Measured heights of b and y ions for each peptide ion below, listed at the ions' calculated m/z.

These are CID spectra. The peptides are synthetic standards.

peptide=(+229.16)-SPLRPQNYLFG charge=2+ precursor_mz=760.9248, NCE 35
223.108=0.010 (y2+);317.202=0.150 (b1+);390.750=0.030 (b5++);454.779=0.030 (b6++);497.759=0.060 (y8++);499.255=0.030 (y4+);511.801=0.210 (b7++);527.339=0.050 (b3+)
593.333=0.600 (b8++);602.827=0.020 (y10++);649.875=1.000 (b9++);683.440=0.160 (b4+);723.409=0.550 (b10++);838.409=0.070 (y7+);908.552=0.030 (b6+);994.510=0.040 (y8+)
1022.594=0.050 (b7+);1107.595=0.020 (y9+);1185.658=0.090 (b8+);1204.647=0.400 (y10+);1298.742=0.120 (b9+)

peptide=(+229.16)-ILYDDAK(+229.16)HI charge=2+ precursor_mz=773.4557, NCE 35
269.161=0.060 (y2+);343.254=0.220 (b1+);456.338=0.230 (b2+);464.258=0.050 (y6++);545.790=0.080 (y7++);602.332=0.080 (y8++);619.402=0.100 (b3+);626.419=0.130 (y3+)
639.379=0.370 (b7++);697.456=0.550 (y4+);707.908=1.000 (b8++);734.429=0.450 (b4+);812.483=0.340 (y5+);849.456=0.530 (b5+);920.493=0.050 (b6+);927.510=0.140 (y6+)
1090.573=0.180 (y7+);1203.657=0.270 (y8+);1277.751=0.090 (b7+)

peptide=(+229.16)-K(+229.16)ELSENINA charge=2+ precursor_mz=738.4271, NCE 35
458.797=0.070 (b4++);523.318=0.280 (b5++);560.267=0.010 (y5+);580.340=1.000 (b6++);587.428=0.040 (b1+);636.882=0.750 (b7++);693.903=0.680 (b8++);716.471=0.100 (b2+)
829.555=0.060 (b3+);916.587=0.050 (b4+);1045.629=0.070 (b5+);1159.672=0.090 (b6+);1272.756=0.050 (b7+)

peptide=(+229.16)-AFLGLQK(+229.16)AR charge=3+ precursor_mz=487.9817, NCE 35
175.119=0.160 (y1+);246.156=0.030 (y2+);301.207=0.090 (b1+);302.211=0.040 (y3++);366.240=0.050 (y4++);422.782=0.050 (y5++);448.276=0.190 (b2+);451.293=0.120 (y6++)
507.835=0.140 (y7++);561.360=0.170 (b3+);581.369=0.240 (y8++);603.414=0.040 (y3+);608.895=0.540 (b7++);618.381=0.640 (b4+);644.413=1.000 (b8++);731.465=0.190 (b5+)
859.524=0.040 (b6+);901.578=0.040 (y6+);1014.662=0.010 (y7+)

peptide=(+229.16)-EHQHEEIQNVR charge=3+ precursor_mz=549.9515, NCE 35
248.639=0.250 (b2++);312.669=0.125 (b3++);359.213=0.250 (b1+);381.198=0.375 (b4++);388.230=0.125 (y3+);445.720=0.938 (b5++);496.272=0.688 (b2+);510.241=0.875 (b6++)
512.762=1.000 (y8++);516.289=0.312 (y4+);566.783=0.188 (b7++);576.791=0.062 (y9++);624.330=0.688 (b3+);629.373=0.438 (y5+);630.812=0.188 (b8++);687.834=0.250 (b9++)
737.368=0.125 (b10++);758.416=0.812 (y6+);761.389=0.062 (b4+);887.458=0.625 (y7+);1024.517=0.125 (y8+)

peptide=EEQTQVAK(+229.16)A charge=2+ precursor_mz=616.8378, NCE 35
387.151=0.042 (b3+);423.766=0.014 (y6++);447.313=0.389 (y2+);487.795=0.347 (y7++);488.199=0.167 (b4+);518.350=0.903 (y3+);552.317=0.069 (y8++);572.314=1.000 (b8++)
616.257=0.014 (b5+);715.326=0.347 (b6+);745.477=0.097 (y5+);786.363=0.153 (b7+);846.525=0.181 (y6+);974.583=0.014 (y7+)

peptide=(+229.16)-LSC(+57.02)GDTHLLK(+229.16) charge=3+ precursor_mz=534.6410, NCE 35
343.254=0.040 (b1+);370.255=0.140 (y4++);376.276=0.380 (y1+);420.779=0.900 (y5++);478.292=0.100 (y6++);489.360=1.000 (y2+);500.740=0.890 (b7++);506.803=0.070 (y7++)
557.282=0.370 (b8++);586.818=0.040 (y8++);602.444=0.620 (y3+);613.824=0.190 (b9++);630.334=0.040 (y9++);647.338=0.010 (b4+);739.503=0.020 (y4+);762.365=0.730 (b5+)
840.550=0.020 (y5+);863.413=0.220 (b6+);1000.472=0.020 (b7+)

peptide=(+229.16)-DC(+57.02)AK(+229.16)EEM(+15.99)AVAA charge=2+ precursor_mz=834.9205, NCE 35
345.197=0.050 (b1+);505.228=0.010 (b2+);531.786=0.070 (b5++);576.265=0.010 (b3+);582.810=0.030 (y9++);596.308=0.150 (b6++);662.826=0.010 (y10++);669.825=0.080 (b7++)
705.344=0.400 (b8++);754.878=1.000 (b9++);790.397=0.520 (b10++);933.523=0.020 (b4+);1062.565=0.020 (b5+);1164.613=0.010 (y9+);1191.608=0.030 (b6+);1324.644=0.040 (y10+)

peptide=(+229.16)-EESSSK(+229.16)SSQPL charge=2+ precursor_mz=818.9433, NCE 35
359.213=0.030 (b1+);488.255=0.040 (b2+);553.808=0.040 (b6++);575.287=0.020 (b3+);597.324=0.040 (b7++);640.840=0.080 (b8++);662.319=0.020 (b4+);704.870=1.000 (b9++)
749.352=0.020 (b5+);753.396=0.070 (b10++);888.535=0.010 (y6+);975.567=0.010 (y7+);1062.599=0.020 (y8+);1106.609=0.010 (b6+);1149.631=0.040 (y9+);1278.674=0.020 (y10+)
1280.673=0.010 (b8+);1408.732=0.040 (b9+)

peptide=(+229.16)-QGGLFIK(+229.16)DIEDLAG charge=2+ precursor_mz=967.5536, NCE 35
358.229=0.050 (b1+);415.250=0.010 (b2+);472.272=0.030 (b3+);585.356=0.050 (b4+);601.887=0.080 (b7++);617.314=0.010 (y6+);659.400=0.640 (b8++);675.379=0.030 (y10++)
715.942=0.130 (b9++);732.341=0.050 (y7+);760.432=0.020 (y12++);780.464=0.200 (b10++);788.943=0.020 (y13++);837.977=1.000 (b11++);845.508=0.160 (b6+);894.519=0.480 (b12++)
930.038=0.500 (b13++);1089.599=0.070 (y8+);1202.683=0.060 (y9+);1317.793=0.040 (b8+);1349.751=0.040 (y10+);1430.877=0.020 (b9+);1462.835=0.020 (y11+);1519.857=0.020 (y12+)
1559.920=0.020 (b10+);1576.878=0.060 (y13+)

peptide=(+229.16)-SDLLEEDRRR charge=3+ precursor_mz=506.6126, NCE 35
175.119=0.300 (y1+);244.164=0.350 (y3++);301.678=0.100 (y4++);366.199=0.100 (y5++);432.229=0.350 (b2+);487.321=1.000 (y3+);543.804=0.150 (y8++);594.309=0.100 (b8++)
658.397=0.050 (b4+);672.359=0.850 (b9++);787.440=0.200 (b5+);916.482=0.100 (b6+);1031.509=0.250 (b7+)

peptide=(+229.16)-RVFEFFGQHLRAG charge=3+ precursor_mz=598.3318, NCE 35
243.174=0.032 (b2++);277.164=0.095 (y5++);303.178=0.095 (y3+);316.708=0.111 (b3++);341.193=0.016 (y6++);369.704=0.111 (y7++);381.229=0.365 (b4++);386.271=0.079 (b1+)
416.262=0.286 (y4+);443.238=0.238 (y8++);454.763=0.302 (b5++);485.340=0.683 (b2+);516.772=0.413 (y9++);528.297=0.540 (b6++);553.320=0.905 (y5+);556.808=0.317 (b7++)
581.294=0.619 (y10++);620.837=0.619 (b8++);632.408=0.111 (b3+);654.828=0.111 (y11++);681.379=0.397 (y6+);689.367=0.508 (b9++);704.362=0.127 (y12++);738.401=0.714 (y7+)
745.909=1.000 (b10++);761.451=0.143 (b4+);823.959=0.063 (b11++);859.478=0.016 (b12++);885.469=0.222 (y8+);908.519=0.143 (b5+);1032.537=0.143 (y9+);1055.588=0.016 (b6+)
1112.609=0.016 (b7+);1240.668=0.063 (b8+);1308.648=0.032 (y11+)

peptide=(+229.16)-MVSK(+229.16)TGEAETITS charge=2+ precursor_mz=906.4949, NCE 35
361.211=0.040 (b1+);460.279=0.050 (b2+);531.823=0.030 (b6++);547.311=0.020 (b3+);596.344=0.210 (b7++);621.309=0.180 (y6+);631.863=0.070 (b8++);696.384=0.610 (b9++)
726.393=0.010 (y12++);746.908=1.000 (b10++);803.450=0.700 (b11++);853.974=0.650 (b12++);1005.617=0.030 (b5+);1062.638=0.010 (b6+);1191.681=0.050 (b7+);1262.718=0.030 (b8+)
1265.679=0.010 (y10+);1352.711=0.030 (y11+);1391.760=0.030 (b9+);1451.779=0.040 (y12+);1492.808=0.010 (b10+)

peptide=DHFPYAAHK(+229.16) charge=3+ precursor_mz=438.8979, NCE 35
253.093=0.320 (b2+);257.171=0.110 (y2++);292.690=0.060 (y3++);328.208=0.070 (y4++);330.642=0.010 (b5++);376.276=0.200 (y1+);400.162=0.230 (b3+);409.740=0.050 (y5++)
458.266=0.240 (y6++);470.209=0.030 (b8++);497.214=0.010 (b4+);513.335=0.090 (y2+);531.800=1.000 (y7++);584.372=0.020 (y3+);731.315=0.010 (b6+);802.352=0.030 (b7+)